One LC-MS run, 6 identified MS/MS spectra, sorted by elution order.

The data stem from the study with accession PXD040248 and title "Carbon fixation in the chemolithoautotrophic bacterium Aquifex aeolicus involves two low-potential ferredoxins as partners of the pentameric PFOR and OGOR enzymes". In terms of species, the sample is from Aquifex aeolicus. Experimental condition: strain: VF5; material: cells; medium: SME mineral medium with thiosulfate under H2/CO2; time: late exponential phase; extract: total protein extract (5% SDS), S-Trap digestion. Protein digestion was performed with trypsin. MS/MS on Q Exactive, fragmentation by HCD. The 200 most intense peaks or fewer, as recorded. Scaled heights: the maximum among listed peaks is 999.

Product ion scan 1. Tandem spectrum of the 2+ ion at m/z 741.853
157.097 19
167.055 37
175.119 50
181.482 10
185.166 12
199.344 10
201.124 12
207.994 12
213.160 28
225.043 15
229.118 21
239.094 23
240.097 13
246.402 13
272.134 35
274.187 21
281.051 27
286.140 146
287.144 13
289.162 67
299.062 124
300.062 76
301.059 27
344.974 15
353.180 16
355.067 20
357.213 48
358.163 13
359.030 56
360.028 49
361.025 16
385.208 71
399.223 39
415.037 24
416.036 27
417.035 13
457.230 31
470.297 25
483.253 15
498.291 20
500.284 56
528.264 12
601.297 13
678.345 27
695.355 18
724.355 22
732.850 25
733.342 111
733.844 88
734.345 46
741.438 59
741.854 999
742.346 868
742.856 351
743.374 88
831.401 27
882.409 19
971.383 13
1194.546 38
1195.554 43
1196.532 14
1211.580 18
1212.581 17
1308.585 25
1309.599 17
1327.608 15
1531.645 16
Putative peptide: RDSIEMVYAENR (90%)
PTMs: none | Monoisotopic mass: 1481.6933 Da | Backbone bonds with an ion: 5 of 11
Ion assignments:
741.854	precursor++
733.342	precursor-NH3++
733.844	precursor-NH3++ M+1
289.162	y2+
175.119	y1+
734.345	precursor-NH3++ M+2
1195.554	b10+ M+1
1194.546	b10+
272.134	b2+
831.401	b7+
732.850	precursor-H2O++
1308.585	b11+
882.409	y7+
1211.580	y10+
1309.599	b11+ M+1
1212.581	y10+ M+1
358.163	b6-NH3++
601.297	b5+

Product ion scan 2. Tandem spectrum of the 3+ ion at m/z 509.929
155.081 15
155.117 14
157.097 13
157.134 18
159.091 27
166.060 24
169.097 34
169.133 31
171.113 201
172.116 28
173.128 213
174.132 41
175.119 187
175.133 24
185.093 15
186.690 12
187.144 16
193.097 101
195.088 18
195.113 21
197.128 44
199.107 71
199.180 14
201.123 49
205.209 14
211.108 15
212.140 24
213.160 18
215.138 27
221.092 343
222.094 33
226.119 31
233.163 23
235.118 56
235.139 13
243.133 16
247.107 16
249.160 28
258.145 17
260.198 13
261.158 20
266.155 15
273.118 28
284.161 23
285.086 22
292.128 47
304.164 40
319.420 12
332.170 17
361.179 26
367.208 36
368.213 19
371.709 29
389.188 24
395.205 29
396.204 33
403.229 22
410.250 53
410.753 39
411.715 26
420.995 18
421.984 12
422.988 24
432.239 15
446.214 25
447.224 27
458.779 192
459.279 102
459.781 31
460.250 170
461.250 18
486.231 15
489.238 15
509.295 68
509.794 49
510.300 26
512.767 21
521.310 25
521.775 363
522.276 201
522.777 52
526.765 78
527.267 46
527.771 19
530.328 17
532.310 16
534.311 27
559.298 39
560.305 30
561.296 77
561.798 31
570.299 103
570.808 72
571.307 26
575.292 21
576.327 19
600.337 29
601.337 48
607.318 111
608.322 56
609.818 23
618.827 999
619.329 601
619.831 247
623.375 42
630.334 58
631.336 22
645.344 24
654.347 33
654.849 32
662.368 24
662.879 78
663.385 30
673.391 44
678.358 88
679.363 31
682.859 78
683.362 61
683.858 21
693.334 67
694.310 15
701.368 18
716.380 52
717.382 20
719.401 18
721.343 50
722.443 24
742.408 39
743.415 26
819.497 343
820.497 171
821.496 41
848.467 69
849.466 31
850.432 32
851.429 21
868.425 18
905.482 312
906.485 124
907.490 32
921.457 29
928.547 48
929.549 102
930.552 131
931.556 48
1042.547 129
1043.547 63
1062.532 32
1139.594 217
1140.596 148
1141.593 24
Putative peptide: YGAPPHGGLAFGLDR (99%)
PTMs: none | Monoisotopic mass: 1526.7630 Da | Backbone bonds with an ion: 12 of 14
Ion assignments:
618.827	y12++
619.329	y12++ M+1
521.775	y10++
221.092	b2+
905.482	y9+
619.831	y12++ M+2
1139.594	y11+
171.113	GL internal
522.276	y10++ M+1
175.119	y1+
460.250	y4+
1140.596	y11+ M+1
1042.547	y10+
906.485	y9+ M+1
607.318	y5+
570.299	y11++
193.097	a2+
678.358	y6+
682.859	y14++
561.296	y11-H2O++
848.467	y8+
1043.547	y10+ M+1
683.362	y14++ M+1
608.322	y5+ M+1
235.118	PH internal
522.777	y10++ M+2
292.128	b3+
304.164	y5++
559.298	PPHGGL internal
169.097	AP internal
222.094	b2+ M+1
654.347	y13++
654.849	y13++ M+1
850.432	b9+
907.490	y9+ M+2
561.798	y11-H2O++ M+1
849.466	y8+ M+1
226.119	GAP internal
679.363	y6+ M+1
921.457	b10+
273.118	y2-NH3+
172.116	GL internal M+1
446.214	PPHGG internal
1141.593	y11+ M+2
389.188	b4+
645.344	y13-H2O++
609.818	y12-H2O++
403.229	y3+
195.113	PP internal
512.767	y10-H2O++
683.858	y14++ M+2
851.429	b9+ M+1
461.250	y4+ M+1
195.088	HG internal
332.170	PPH internal
486.231	b5+

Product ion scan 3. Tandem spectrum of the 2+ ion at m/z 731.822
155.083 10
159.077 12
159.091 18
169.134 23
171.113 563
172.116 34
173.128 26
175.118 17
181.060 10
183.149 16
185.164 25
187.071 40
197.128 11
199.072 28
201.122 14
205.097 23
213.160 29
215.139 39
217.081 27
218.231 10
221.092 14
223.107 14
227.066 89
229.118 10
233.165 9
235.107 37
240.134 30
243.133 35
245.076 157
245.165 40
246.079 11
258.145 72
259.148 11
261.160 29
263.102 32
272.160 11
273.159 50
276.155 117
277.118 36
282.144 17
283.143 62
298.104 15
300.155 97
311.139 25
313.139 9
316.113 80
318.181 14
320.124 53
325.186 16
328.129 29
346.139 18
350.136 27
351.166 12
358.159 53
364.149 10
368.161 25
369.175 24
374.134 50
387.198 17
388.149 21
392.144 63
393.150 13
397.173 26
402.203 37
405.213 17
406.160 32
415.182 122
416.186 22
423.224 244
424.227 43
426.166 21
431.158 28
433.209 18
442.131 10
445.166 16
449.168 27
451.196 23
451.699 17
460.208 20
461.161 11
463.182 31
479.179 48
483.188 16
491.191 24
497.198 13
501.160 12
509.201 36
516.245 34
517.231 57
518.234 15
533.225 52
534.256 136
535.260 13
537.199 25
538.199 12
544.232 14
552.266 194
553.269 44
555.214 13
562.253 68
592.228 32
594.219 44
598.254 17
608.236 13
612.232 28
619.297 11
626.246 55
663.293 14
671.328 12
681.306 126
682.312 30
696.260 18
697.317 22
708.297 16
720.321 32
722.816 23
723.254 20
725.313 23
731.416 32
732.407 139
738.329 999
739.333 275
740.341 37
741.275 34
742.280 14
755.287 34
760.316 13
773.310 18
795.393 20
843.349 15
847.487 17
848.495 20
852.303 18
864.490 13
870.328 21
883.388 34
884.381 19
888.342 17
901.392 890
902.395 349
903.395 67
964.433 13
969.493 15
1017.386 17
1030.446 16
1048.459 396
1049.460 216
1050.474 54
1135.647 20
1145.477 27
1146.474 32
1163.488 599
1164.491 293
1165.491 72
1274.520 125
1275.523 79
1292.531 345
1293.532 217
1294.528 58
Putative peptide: GLEDFYGEEFEK (99%)
PTMs: none | Monoisotopic mass: 1461.6300 Da | Backbone bonds with an ion: 9 of 11
Ion assignments:
738.329	y6+
901.392	y7+
1163.488	y9+
171.113	b2+
1048.459	y8+
902.395	y7+ M+1
1292.531	y10+
1164.491	y9+ M+1
739.333	y6+ M+1
423.224	y3+
1293.532	y10+ M+1
1049.460	y8+ M+1
552.266	y4+
245.076	ED internal
534.256	y4-H2O+
681.306	y5+
1274.520	y10-H2O+
415.182	b4+
276.155	y2+
300.155	b3+
227.066	ED-H2O internal
316.113	GEE internal
1275.523	y10-H2O+ M+1
258.145	y2-H2O+
1165.491	y9+ M+2
562.253	b5+
903.395	y7+ M+2
392.144	EDF internal
283.143	FY-CO internal
1294.528	y10+ M+2
358.159	LED internal
374.134	EDF-H2O internal
479.179	YGEE internal
553.269	y4+ M+1
424.227	y3+ M+1
187.071	GE internal
215.139	LE-CO internal
235.107	DF-CO internal
740.341	y6+ M+2
277.118	EF internal
243.133	LE internal
172.116	b2+ M+1
883.388	y7-H2O+
263.102	DF internal
720.321	y6-H2O+
406.160	EEF internal
1146.474	y9-H2O+ M+1
463.182	GEEF internal
682.312	y5+ M+1
350.136	YGE internal
1145.477	y9-H2O+
217.081	ED-CO internal
397.173	b4-H2O+
311.139	FY internal
368.161	FYG internal
725.313	b6+
451.196	y7++
722.816	precursor-H2O++
697.317	a6+
416.186	b4+ M+1
388.149	EEF-H2O internal
426.166	DFY internal
451.699	y7++ M+1
282.144	b3-H2O+
405.213	y3-H2O+
483.188	DFYG internal
1030.446	y8-H2O+
298.104	GEE-H2O internal
663.293	y5-H2O+
221.092	YG internal
393.150	EDF internal M+1
535.260	y4-H2O+ M+1
159.077	GE-CO internal
272.160	a3+
246.079	ED internal M+1
259.148	y2-H2O+ M+1

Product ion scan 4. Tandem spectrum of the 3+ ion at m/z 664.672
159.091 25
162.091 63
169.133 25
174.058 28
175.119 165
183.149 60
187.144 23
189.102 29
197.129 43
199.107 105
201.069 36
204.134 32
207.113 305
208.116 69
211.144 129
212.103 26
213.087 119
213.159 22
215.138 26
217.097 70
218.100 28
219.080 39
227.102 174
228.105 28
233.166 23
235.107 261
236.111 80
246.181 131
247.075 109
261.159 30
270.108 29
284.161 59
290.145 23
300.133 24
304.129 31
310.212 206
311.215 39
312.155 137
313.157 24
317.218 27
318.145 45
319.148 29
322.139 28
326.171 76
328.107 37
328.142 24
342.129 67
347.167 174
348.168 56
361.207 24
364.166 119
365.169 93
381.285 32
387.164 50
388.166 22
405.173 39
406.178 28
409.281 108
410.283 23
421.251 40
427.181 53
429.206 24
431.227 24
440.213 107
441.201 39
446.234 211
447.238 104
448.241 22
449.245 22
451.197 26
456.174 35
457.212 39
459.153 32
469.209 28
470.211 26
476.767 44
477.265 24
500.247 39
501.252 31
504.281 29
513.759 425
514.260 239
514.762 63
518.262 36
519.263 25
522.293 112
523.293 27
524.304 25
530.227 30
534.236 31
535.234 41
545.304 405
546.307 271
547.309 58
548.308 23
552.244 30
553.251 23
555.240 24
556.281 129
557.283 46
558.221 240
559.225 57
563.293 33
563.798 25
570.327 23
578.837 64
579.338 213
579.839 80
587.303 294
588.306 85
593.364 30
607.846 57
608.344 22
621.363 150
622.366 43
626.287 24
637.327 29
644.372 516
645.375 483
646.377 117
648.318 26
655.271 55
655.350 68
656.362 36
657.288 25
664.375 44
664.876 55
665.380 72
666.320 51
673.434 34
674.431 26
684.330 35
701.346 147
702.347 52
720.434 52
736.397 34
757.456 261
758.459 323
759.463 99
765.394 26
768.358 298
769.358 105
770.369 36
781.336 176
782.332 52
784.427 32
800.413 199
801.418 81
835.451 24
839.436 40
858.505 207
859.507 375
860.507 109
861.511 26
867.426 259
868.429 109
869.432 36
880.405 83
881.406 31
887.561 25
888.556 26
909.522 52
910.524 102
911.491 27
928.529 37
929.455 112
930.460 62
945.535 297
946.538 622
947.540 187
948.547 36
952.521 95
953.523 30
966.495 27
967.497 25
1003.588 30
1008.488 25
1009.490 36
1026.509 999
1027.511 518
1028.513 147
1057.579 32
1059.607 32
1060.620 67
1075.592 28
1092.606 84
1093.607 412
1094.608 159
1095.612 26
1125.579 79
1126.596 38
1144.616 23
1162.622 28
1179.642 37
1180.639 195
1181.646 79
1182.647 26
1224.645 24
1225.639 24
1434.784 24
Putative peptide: MDPDVPLVVPEVNPEDVK (99%)
PTMs: none | Monoisotopic mass: 1990.9921 Da | Backbone bonds with an ion: 13 of 17
Ion assignments:
1026.509	y9+
1027.511	y9+ M+1
513.759	y9++
768.358	b7+
587.303	y5+
867.426	b8+
558.221	b5+
514.260	y9++ M+1
310.212	VPL internal
800.413	y7+
621.363	PDVPLV internal
701.346	y6+
1028.513	y9+ M+2
312.155	PDV internal
246.181	y2+
929.455	y8+
522.293	PDVPL internal
868.429	b8+ M+1
247.075	b2+
409.281	VPLV internal
440.213	PEVN internal
769.358	b7+ M+1
588.306	y5+ M+1
801.418	y7+ M+1
1125.579	y10+
326.171	VPE internal
342.129	PED internal
514.762	y9++ M+2
930.460	y8+ M+1
559.225	b5+ M+1
655.271	b6+
427.181	DPDV internal
702.347	y6+ M+1
622.366	PDVPLV internal M+1
839.436	a8+
311.215	VPL internal M+1
219.080	a2+
869.432	b8+ M+2
1009.490	y9-NH3+
456.174	NPED internal
563.293	y10++
459.153	b4+
530.227	a5+
523.293	PDVPL internal M+1
966.495	b9+
967.497	b9+ M+1
563.798	y10++ M+1
1224.645	y11+
361.207	y3+
1434.784	y13+
313.157	PDV internal M+1
1225.639	y11+ M+1
410.283	VPLV internal M+1
Further peaks fit a co-eluting peptide: FSFSTLVVVGDR [z=2] - y1+ 175.119, b2+ 235.107, y2+ 290.145, y3+ 347.167, y4+ 446.234, b4+ 469.209, y5+ 545.304, y6+ 644.372, y7+ 757.456, y8+ 858.505, y9+ 945.535, y10+ 1092.606, y11+ 1179.642

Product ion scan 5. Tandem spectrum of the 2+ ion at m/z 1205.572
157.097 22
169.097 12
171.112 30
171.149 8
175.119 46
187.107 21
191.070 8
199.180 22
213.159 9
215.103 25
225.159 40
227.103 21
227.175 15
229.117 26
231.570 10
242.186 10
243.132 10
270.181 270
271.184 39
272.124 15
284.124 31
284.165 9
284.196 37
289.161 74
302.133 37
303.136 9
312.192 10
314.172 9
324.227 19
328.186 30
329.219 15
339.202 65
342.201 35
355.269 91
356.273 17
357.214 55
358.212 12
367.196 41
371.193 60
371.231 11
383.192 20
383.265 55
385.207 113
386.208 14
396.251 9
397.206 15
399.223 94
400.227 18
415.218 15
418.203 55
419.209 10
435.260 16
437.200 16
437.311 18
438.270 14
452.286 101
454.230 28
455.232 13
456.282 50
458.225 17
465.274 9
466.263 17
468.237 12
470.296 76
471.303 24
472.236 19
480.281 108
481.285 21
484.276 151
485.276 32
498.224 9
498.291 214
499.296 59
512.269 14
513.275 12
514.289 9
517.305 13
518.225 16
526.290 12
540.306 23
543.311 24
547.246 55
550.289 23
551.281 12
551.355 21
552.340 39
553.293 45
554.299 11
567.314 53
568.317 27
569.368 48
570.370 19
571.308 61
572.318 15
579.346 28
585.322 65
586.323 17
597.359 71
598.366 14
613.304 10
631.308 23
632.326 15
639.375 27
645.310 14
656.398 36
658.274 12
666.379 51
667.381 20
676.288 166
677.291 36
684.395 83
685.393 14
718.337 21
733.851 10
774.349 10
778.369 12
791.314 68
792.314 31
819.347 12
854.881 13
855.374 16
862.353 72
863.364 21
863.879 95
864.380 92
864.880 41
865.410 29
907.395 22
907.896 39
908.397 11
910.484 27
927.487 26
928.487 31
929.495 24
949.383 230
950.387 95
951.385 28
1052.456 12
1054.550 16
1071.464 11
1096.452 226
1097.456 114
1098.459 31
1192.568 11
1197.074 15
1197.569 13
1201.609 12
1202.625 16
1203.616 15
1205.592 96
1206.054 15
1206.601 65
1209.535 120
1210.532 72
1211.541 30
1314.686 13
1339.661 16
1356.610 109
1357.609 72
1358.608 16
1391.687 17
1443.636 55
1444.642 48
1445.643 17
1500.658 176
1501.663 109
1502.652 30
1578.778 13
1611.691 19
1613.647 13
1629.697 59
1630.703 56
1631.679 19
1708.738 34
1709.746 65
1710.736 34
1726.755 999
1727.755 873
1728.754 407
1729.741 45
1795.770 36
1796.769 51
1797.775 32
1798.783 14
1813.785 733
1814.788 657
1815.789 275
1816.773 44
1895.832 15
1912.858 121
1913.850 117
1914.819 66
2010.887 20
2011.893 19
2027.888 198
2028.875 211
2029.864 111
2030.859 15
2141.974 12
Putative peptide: VGLIDVSPEGSFLFSADEEENR (99%)
PTMs: none | Monoisotopic mass: 2409.1336 Da | Backbone bonds with an ion: 20 of 21
Ion assignments:
1726.755	y15+
1727.755	y15+ M+1
1813.785	y16+
1814.788	y16+ M+1
1728.754	y15+ M+2
1815.789	y16+ M+2
270.181	b3+
949.383	y8+
1096.452	y9+
498.291	b5+
2028.875	y18+ M+1
2027.888	y18+
1500.658	y13+
676.288	y5+
1912.858	y17+
1209.535	y10+
1913.850	y17+ M+1
1097.456	y9+ M+1
2029.864	y18+ M+2
1501.663	y13+ M+1
1356.610	y11+
480.281	b5-H2O+
950.387	y8+ M+1
863.879	y15++
399.223	GLID internal
864.380	y15++ M+1
355.269	a4+
684.395	b7+
470.296	a5+
289.161	y2+
1357.609	y11+ M+1
862.353	y7+
1210.532	y10+ M+1
597.359	b6+
791.314	y6+
1709.746	y15-H2O+ M+1
1629.697	y14+
499.296	b5+ M+1
1630.703	y14+ M+1
547.246	y4+
418.203	y3+
383.265	b4+
1443.636	y12+
1796.769	y16-NH3+
666.379	b7-H2O+
1444.642	y12+ M+1
569.368	a6+
175.119	y1+
864.880	y15++ M+2
907.896	y16++ M+1
271.184	b3+ M+1
302.133	DVS internal
284.196	GLI internal
656.398	a7+
677.291	y5+ M+1
1795.770	y16-H2O+
342.201	LID internal
1708.738	y15-H2O+
1710.736	y15-H2O+ M+2
1797.775	y16-NH3+ M+1
284.124	PEG internal
1098.459	y9+ M+2
792.314	y6+ M+1
328.186	IDV internal
1211.541	y10+ M+2
171.112	GL internal
579.346	b6-H2O+
951.385	y8+ M+2
910.484	b9+
229.117	ID internal
215.103	DV internal
471.303	a5+ M+1
631.308	PEGSFL internal
199.180	LI-CO internal
907.395	y16++
157.097	b2+
863.364	y7+ M+1
227.103	PE internal
481.285	b5-H2O+ M+1
187.107	VS internal
667.381	b7-H2O+ M+1
1611.691	y14-H2O+
570.370	a6+ M+1
400.227	GLID internal M+1
356.273	a4+ M+1
1445.643	y12+ M+2
518.225	PEGSF internal
855.374	y15-NH3++
1358.608	y11+ M+2
227.175	LI internal
2030.859	y18+ M+3
415.218	IDVS internal
1895.832	y17-NH3+
1798.783	y16-NH3+ M+2
598.366	b6+ M+1
685.393	b7+ M+1
854.881	y15-H2O++
1314.686	b13+
658.274	y5-H2O+
169.097	VS-H2O internal
1201.609	b12+
908.397	y16++ M+2
242.186	a3+
419.209	y3+ M+1
303.136	DVS internal M+1

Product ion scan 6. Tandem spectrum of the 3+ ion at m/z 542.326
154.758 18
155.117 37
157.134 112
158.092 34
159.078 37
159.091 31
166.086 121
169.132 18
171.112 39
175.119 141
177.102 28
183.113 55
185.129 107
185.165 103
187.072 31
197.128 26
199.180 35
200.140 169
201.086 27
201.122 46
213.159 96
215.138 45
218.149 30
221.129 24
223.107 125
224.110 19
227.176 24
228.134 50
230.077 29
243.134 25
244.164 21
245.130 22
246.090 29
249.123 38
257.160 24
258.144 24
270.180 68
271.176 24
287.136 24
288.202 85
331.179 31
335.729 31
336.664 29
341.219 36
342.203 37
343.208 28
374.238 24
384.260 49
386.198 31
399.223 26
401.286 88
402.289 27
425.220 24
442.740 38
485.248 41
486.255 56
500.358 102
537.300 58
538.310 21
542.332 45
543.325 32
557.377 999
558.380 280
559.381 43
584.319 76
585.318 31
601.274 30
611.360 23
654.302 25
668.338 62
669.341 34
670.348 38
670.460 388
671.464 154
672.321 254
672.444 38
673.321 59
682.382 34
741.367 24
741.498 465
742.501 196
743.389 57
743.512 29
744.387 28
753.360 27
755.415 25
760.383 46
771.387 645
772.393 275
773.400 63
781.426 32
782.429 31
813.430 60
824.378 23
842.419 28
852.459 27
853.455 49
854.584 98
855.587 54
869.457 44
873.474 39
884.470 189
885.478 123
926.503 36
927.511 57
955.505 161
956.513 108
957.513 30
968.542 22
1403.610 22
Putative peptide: KEDIDAVIAIGVLIR (99%)
PTMs: none | Monoisotopic mass: 1623.9560 Da | Backbone bonds with an ion: 12 of 14
Ion assignments:
557.377	y5+
771.387	b7+
741.498	y7+
670.460	y6+
558.380	y5+ M+1
772.393	b7+ M+1
672.321	b6+
742.501	y7+ M+1
884.470	b8+
955.505	b9+
671.464	y6+ M+1
175.119	y1+
885.478	b8+ M+1
157.134	IA-CO internal
956.513	b9+ M+1
185.129	IA internal
185.165	VI-CO internal
500.358	y4+
854.584	y8+
213.159	VI internal
401.286	y3+
288.202	y2+
270.180	IGV internal
773.400	b7+ M+2
673.321	b6+ M+1
743.389	a7+
927.511	a9+
486.255	b4+
855.587	y8+ M+1
384.260	y3-NH3+
559.381	y5+ M+2
171.112	AV internal
442.740	b8++
159.078	DA-CO internal
341.219	AIGV internal
199.180	LI-CO internal
158.092	y1-NH3+
335.729	y6++
187.072	DA internal
386.198	b7++
601.274	b5+
957.513	b9+ M+2
336.664	b6++
744.387	a7+ M+1
402.289	y3+ M+1
399.223	IDAV internal
654.302	b6-H2O+
258.144	b2+
271.176	y2-NH3+
227.176	LI internal